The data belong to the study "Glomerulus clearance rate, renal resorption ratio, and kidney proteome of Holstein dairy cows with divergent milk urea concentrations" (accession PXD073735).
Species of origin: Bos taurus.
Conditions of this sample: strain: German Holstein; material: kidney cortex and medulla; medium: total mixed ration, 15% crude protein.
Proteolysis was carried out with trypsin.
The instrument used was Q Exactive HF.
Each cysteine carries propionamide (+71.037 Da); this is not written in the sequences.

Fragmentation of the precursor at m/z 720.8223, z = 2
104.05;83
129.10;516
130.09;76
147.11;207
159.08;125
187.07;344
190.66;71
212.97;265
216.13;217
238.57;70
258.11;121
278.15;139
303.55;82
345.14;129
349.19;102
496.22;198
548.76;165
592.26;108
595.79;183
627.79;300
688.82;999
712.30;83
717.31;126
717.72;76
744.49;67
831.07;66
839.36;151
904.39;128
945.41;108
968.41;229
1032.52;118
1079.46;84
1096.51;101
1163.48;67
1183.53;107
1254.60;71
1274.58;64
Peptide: GEASKEDIDM[Oxidation]AMK (confidence 0.99)
Molecular formula: C57H97N15O24S2
Theoretical neutral mass: 1439.6272 Da
Bond coverage: 10 of 12
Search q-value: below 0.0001
Protein match: Hydroxyacyl-coenzyme A dehydrogenase, mitochondrial (HADH, F1N338)
Position in protein: 237-249
Taxon: Bos taurus
Neutral mass: 1439.630 Da
Stretches of unproven order: G1-E2, I8-D9
Fragment matches: 104.05 is imm. M, 129.10 is y1-H2O, 130.09 is y1-NH3, 147.11 is y1, 159.08 is a2, 187.07 is b2, 216.13 is int. SK, 258.11 is b3, 278.15 is y2, 345.14 is b4, 349.19 is y3, 496.22 is y4, 548.76 is y9++, 592.26 is y10++, 595.79 is y11-CH4SO++, 627.79 is y11++, 688.82 is parent-CH4SO++, 712.30 is parent-NH3++, 717.31 is b7, 839.36 is y7, 945.41 is b9, 968.41 is y8, 1079.46 is y9-NH3, 1096.51 is y9, 1163.48 is b11, 1183.53 is y10